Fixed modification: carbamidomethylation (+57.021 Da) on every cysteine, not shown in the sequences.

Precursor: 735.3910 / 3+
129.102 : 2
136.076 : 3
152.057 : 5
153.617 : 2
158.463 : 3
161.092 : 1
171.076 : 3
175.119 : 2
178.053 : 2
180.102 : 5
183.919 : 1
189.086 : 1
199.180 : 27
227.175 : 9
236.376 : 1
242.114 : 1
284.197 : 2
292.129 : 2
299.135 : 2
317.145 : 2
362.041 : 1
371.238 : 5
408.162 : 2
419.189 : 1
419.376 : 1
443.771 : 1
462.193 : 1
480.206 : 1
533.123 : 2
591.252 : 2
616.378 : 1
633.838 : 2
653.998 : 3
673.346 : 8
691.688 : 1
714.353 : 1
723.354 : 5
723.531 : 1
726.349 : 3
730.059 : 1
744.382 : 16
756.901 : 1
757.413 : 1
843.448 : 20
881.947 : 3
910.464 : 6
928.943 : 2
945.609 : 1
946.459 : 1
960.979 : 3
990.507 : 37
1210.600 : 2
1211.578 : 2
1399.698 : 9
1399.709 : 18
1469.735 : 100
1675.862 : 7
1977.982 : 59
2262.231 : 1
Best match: IIGTGSYLPEQVRTNADLEK, 0.90
Modified residues: none; Monoisotopic mass: 2203.1485 Da; Error: +1.2 ppm; Share of listed intensity explained: 34%; Cleavages seen: 7 of 19; Measured neutral mass: 2203.151 Da; Order not shown by the fragments: P9-K20
Ion assignments: 1399.709 is y12; 756.901 is y13++; 1675.862 is y14; 881.947 is y15++; 910.464 is y16++; 960.979 is y17++; 1977.982 is y18; 227.175 is b2; 284.197 is b3; 129.102 is y1-H2O; 199.180 is a2; 136.076 is imm(Y)

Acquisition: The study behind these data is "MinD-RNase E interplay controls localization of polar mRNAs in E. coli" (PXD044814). The sample analysed here came from Escherichia coli. Recorded for this sample: strain: chi1488 (minicell-producing); material: minicells (cell poles); extract: anti-GFP pull-down of MS2-GFP-bound RNA, on-bead tryptic digest. Proteolytic enzyme: trypsin. The instrument was Q Exactive Plus. Where isotope peaks gave a fragment's charge, it was converted to its singly charged m/z.